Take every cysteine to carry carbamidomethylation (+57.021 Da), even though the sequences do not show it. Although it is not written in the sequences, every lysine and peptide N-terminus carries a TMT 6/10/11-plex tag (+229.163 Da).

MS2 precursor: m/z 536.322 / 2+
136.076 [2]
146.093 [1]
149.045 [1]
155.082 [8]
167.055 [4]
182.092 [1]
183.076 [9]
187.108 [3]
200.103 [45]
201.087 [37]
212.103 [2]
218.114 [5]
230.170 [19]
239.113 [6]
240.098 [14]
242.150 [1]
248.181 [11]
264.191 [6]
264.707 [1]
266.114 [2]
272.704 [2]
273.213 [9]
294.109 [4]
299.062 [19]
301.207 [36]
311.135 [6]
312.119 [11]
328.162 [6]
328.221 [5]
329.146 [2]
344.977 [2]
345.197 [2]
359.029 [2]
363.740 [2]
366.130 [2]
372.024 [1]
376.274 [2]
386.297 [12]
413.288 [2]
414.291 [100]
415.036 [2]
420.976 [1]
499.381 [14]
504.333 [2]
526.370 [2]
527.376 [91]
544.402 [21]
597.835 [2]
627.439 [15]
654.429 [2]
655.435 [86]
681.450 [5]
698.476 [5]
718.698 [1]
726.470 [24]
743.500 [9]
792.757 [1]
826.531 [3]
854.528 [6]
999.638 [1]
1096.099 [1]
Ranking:
#1 ALLQAQQA - 99%
PTMs: only the fixed ones | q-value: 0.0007 | From protein: Argininosuccinate lyase (ASL, P04424) | Location: 457-464 | Protein's organism: Homo sapiens | Measured neutral mass: 1070.629 Da
Peak assignments: 200.103 y2-H2O; 201.087 y2-NH3; 218.114 y2; 230.170 cleaved tag; 242.150 int LQ; 273.213 a1; 301.207 b1; 328.162 y3-H2O; 329.146 y3-NH3; 386.297 a2; 414.291 b2; 499.381 a3; 527.376 b3; 627.439 a4; 655.435 b4; 698.476 a5; 726.470 b5; 826.531 a6; 854.528 b6

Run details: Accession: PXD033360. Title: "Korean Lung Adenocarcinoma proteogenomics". Organism of origin: Homo sapiens. Conditions of this sample: material: lung tissue; clinical group: never-smoker lung adenocarcinoma without EGFR or ALK alteration; extract: tryptic peptides, high-pH reversed-phase fraction, global proteome; fraction: 9. The proteins had been digested by trypsin. The measurements used Q Exactive as the mass spectrometer and HCD for fragmentation.